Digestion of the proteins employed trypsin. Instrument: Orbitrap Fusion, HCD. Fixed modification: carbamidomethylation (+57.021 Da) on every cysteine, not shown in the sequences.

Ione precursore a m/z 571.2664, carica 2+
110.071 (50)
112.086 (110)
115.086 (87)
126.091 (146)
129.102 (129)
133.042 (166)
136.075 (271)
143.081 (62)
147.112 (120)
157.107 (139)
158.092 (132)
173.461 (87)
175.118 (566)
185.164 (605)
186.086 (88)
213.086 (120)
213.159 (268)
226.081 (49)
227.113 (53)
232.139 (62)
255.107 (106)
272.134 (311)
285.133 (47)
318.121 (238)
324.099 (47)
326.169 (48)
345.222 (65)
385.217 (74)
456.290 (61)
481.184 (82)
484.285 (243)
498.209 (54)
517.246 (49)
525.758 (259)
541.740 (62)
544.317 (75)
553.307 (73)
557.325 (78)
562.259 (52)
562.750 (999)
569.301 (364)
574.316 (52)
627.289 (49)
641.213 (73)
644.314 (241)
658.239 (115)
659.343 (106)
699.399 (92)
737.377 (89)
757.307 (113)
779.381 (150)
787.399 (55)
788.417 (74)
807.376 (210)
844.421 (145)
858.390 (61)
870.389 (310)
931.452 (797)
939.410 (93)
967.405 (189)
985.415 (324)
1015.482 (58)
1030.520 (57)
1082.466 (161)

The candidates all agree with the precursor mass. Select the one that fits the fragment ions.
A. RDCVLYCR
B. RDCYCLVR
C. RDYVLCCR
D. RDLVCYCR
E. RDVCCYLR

The peptide is RDLVCYCR (D). How many b and y ions match? 8 for A, 5 for B, 6 for C, 12 for D and 5 for E.

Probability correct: 0.99
Marked peaks: imm(R-NH3) (112.086) | imm(C(cam)) (133.042) | imm(Y) (136.075) | y1-H2O (157.107) | y1-NH3 (158.092) | y1 (175.118) | internal LV-CO (185.164) | internal LV (213.159) | b2-NH3 (255.107) | b2 (272.134) | y2-NH3 (318.121) | internal CY (324.099) | b3 (385.217) | a4 (456.290) | y3-NH3 (481.184) | b4 (484.285) | y3 (498.209) | precursor-H2O(2+) (562.259) | precursor-NH3(2+) (562.750) | b5-NH3 (627.289) | y4-NH3 (641.213) | b5 (644.314) | y4 (658.239) | y5 (757.307) | a6 (779.381) | b6 (807.376) | y6 (870.389) | a7 (939.410) | b7 (967.405) | y7 (985.415)